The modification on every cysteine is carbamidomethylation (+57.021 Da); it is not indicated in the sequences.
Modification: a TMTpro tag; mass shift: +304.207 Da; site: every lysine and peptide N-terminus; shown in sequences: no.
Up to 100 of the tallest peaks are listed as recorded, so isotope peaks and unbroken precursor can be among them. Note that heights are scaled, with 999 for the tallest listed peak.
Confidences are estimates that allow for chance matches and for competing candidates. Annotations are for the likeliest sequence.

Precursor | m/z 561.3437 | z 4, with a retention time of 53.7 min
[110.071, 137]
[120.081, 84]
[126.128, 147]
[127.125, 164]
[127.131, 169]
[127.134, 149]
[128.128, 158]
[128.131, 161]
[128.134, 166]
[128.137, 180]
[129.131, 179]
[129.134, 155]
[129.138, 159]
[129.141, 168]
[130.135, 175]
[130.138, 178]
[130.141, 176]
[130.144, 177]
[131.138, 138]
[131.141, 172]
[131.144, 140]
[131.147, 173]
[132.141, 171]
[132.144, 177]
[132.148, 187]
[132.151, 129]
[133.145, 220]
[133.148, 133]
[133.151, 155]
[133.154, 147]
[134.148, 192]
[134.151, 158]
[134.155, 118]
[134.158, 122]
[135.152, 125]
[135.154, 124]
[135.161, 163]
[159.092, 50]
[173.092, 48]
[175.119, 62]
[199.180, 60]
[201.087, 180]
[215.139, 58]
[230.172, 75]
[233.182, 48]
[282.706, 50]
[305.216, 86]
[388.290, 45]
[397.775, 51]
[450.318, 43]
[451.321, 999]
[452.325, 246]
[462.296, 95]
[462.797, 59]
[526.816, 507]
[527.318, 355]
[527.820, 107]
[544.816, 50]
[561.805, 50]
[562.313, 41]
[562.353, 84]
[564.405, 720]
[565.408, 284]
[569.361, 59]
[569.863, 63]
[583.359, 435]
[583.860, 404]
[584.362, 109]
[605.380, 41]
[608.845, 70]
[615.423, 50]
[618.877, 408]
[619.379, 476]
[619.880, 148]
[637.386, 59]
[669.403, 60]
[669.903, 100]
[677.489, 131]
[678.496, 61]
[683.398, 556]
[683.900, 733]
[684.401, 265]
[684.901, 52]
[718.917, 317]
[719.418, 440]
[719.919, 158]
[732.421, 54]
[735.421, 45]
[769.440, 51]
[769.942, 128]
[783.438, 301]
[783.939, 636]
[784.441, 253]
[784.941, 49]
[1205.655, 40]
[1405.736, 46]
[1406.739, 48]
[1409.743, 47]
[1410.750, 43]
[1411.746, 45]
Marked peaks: 451.321 (y1+ +K), 564.405 (y2+ +I), 282.706 (y2++), 677.489 (y3+ +I), 397.775 (b2++ +GK), 462.296 (b3++ +E), 526.816 (b4++ +E), 583.359 (b5++ +L), 618.877 (b6++ +A), 683.398 (b7++ +E), 718.917 (b8++ +A), 783.438 (b9++ +E), 173.092 (internal AE-CO), 201.087 (internal AE), 562.353 (internal KE), 305.216 (intact tag), 126.128 (reporter ion), 127.125 (reporter ion), 127.131 (reporter ion), 127.134 (reporter ion), 128.128 (reporter ion), 128.131 (reporter ion), 128.134 (reporter ion), 128.137 (reporter ion), 129.131 (reporter ion), 129.134 (reporter ion), 129.138 (reporter ion), 129.141 (reporter ion), 130.135 (reporter ion), 130.138 (reporter ion), 130.141 (reporter ion), 130.144 (reporter ion), 131.138 (reporter ion), 131.141 (reporter ion), 131.144 (reporter ion), 131.147 (reporter ion), 132.141 (reporter ion), 132.144 (reporter ion), 132.148 (reporter ion), 132.151 (reporter ion), 133.145 (reporter ion), 133.148 (reporter ion), 133.151 (reporter ion), 133.154 (reporter ion), 134.148 (reporter ion), 134.151 (reporter ion), 134.155 (reporter ion), 134.158 (reporter ion), 135.152 (reporter ion), 135.154 (reporter ion), 135.161 (reporter ion), 452.325 (y1+ isotope), 462.797 (b3++ isotope), 527.318 (b4++ isotope), 527.820 (b4++ 2nd isotope), 565.408 (y2+ isotope), 583.860 (b5++ isotope), 584.362 (b5++ 2nd isotope), 619.379 (b6++ isotope), 619.880 (b6++ 2nd isotope), 678.496 (y3+ isotope), 683.900 (b7++ isotope), 684.401 (b7++ 2nd isotope), 684.901 (b7++ 3rd isotope), 719.418 (b8++ isotope), 719.919 (b8++ 2nd isotope)
Leading candidate: GKEELAEAEIIK - high
Elemental formula: C82[13C]21H175N17[15N]6O30
Theoretical neutral mass: 2241.3402 Da
Error: +2.5 ppm
Intensity explained: 84%
Bond coverage: 10 of 11
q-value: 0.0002
Source protein: Integrator complex subunit 13 (INTS13, Q9NVM9)
Residues whose order the peaks leave open: G1-K2

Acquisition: Biological source: Homo sapiens. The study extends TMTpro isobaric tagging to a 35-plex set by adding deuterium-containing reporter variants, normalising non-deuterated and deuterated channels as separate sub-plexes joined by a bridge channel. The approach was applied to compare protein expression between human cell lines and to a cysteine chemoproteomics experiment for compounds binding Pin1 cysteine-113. Conditions of this sample: material: cells. Digestion enzyme: trypsin. The data were collected using HCD fragmentation.